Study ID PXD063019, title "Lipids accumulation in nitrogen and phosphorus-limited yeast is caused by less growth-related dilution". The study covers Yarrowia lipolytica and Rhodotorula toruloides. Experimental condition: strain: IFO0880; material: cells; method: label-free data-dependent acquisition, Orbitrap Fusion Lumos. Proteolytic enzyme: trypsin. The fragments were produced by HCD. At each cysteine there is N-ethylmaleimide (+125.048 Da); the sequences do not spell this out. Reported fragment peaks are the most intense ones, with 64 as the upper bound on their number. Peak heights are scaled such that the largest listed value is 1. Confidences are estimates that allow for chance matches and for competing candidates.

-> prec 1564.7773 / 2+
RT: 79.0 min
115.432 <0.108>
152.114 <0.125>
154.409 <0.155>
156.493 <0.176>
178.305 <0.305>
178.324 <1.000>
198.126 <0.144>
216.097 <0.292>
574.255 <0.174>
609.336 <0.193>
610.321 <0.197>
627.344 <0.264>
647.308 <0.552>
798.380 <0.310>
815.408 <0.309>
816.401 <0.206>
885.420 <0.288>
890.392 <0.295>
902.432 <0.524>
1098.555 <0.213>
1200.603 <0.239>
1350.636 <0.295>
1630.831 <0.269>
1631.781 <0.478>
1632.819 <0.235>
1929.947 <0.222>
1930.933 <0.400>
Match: SQLNLAGMSPVTPTTPLAASTSLQDGGEGTAR
Confidence: 90%
PTMs: none; Formula: C130H218N38O49S; Intensity explained: 46%; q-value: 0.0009; Neutral mass: 3127.540 Da
Interpreted peaks: 647.308 y(7) | 902.432 b(9) | 798.380 b(8)-NH3 | 815.408 b(8) | 890.392 y(9) | 216.097 b(2) | 885.420 b(9)-NH3 | 627.344 b(6) | 1929.947 y(20) | 1098.555 b(11) | 610.321 b(6)-NH3 | 609.336 b(6)-H2O